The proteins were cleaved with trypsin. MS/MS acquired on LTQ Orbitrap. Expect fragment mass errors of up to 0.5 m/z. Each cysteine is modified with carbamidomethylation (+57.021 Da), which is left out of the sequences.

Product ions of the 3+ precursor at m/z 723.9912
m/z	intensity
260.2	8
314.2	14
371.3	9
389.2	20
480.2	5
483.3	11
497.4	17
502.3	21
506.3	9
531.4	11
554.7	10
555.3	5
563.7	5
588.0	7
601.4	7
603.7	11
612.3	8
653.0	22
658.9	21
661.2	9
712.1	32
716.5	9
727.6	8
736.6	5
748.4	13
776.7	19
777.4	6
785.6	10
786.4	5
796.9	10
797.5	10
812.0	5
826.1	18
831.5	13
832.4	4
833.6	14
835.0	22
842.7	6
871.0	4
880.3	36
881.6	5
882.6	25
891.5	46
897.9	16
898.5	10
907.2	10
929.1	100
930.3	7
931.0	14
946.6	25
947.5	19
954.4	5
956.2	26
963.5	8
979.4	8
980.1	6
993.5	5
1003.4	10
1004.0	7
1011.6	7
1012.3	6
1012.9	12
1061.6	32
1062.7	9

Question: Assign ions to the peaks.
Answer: 260.2 is y2 +LK, 389.2 is y3 +E, 502.3 is y4 +L, 601.4 is y5 +V, 716.5 is y6 +D, 831.5 is y7 +D, 946.6 is y8 +D, 1061.6 is y9 +D, 531.4 is y9++, 588.0 is y10++ +I, 748.4 is y13++ +PGS(+79.97), 796.9 is y14++ +P, 880.3 is y15++ +S(+79.97), 929.1 is y16++ +P, 979.4 is y17++ +T, 314.2 is b3 +VLT, 555.3 is b10++, 785.6 is b14++, 835.0 is b15++ +V, 891.5 is b16++ +L, 956.2 is b17++ +E, 1012.9 is b18++ +L, 480.2 is b5-H3PO4, 1011.6 is b10-H3PO4, 506.3 is b10-H3PO4++, 661.2 is b12-H2O++, 882.6 is b16-H2O++, 907.2 is b17-H3PO4++, 963.5 is b18-H3PO4++, 1003.4 is b18-H2O++, 832.4 is y7 isotope, 947.5 is y8 isotope, 1062.7 is y9 isotope

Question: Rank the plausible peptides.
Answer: VLTPS(+79.97)PPGS(+79.97)IDDDDVLELK
Estimated confidence: high, 90%
Alternative assignments: VLT(+79.97)PSPPGS(+79.97)IDDDDVLELK, very low, 5%
These differ only in where the modification sits.

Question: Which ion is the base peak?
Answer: m/z 929.1 = y16++; the last 16 residues (PSPPGSIDDDDVLELK), charge 2+.

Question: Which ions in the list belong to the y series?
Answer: y2, y3, y4, y5, y6, y7, y8, y9, y10, y13, y14, y15, y16 and y17.

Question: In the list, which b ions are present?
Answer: b3, b10, b14, b15, b16, b17 and b18.